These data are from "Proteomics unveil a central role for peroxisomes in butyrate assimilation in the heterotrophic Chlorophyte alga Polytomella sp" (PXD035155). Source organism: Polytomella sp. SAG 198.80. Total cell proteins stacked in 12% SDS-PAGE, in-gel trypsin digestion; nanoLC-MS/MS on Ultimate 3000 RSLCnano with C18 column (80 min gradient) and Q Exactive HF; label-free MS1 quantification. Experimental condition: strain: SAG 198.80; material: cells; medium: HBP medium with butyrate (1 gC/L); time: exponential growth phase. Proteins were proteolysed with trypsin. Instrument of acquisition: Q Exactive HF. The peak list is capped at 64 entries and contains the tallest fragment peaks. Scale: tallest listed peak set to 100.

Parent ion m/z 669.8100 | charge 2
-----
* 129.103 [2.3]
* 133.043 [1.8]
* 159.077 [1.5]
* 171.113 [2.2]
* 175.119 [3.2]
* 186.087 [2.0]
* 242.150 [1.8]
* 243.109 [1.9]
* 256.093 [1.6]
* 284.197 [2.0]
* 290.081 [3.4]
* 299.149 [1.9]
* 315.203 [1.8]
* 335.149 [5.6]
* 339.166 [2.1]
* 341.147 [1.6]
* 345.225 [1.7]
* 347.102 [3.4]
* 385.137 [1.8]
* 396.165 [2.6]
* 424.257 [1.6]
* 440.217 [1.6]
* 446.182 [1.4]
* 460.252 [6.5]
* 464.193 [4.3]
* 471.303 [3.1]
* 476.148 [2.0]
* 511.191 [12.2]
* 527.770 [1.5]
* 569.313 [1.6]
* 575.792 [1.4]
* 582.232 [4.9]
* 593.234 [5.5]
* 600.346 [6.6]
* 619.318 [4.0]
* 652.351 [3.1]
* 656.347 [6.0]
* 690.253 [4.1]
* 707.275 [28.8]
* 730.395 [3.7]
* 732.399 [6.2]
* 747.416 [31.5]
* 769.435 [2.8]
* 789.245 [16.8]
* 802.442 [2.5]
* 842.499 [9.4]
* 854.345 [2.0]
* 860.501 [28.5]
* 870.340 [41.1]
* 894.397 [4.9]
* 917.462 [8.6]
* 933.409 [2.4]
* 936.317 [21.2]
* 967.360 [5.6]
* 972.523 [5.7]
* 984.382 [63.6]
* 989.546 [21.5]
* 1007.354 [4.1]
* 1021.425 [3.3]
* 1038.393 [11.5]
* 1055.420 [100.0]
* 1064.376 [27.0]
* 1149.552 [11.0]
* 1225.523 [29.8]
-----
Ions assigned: 175.119 -> y1 +R, 335.149 -> y2 +C(+57.02), 464.193 -> y3 +E, 593.234 -> y4 +E, 707.275 -> y5 +N, 870.340 -> y6 +Y, 984.382 -> y7 +N, 1055.420 -> y8 +A, 1225.523 -> y10 +GI, 171.113 -> b2 +LG, 284.197 -> b3 +I, 446.182 -> y3-H2O, 690.253 -> y5-NH3, 967.360 -> y7-NH3, 1038.393 -> y8-NH3, 186.087 -> internal AN, 242.150 -> internal GIA, 290.081 -> internal EC(+57.02), 133.043 -> imm. C(cam)
Ranked matches:
#1 LGIANYNEEC(+57.02)R, probability 0.99
PTMs: carbamidomethylation on C10; Molecular formula: C55H87N17O20S; Error: +1.5 ppm; Explained intensity: 52%; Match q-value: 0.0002; Observed mass: 1337.605 Da; Residues the ladder does not order: none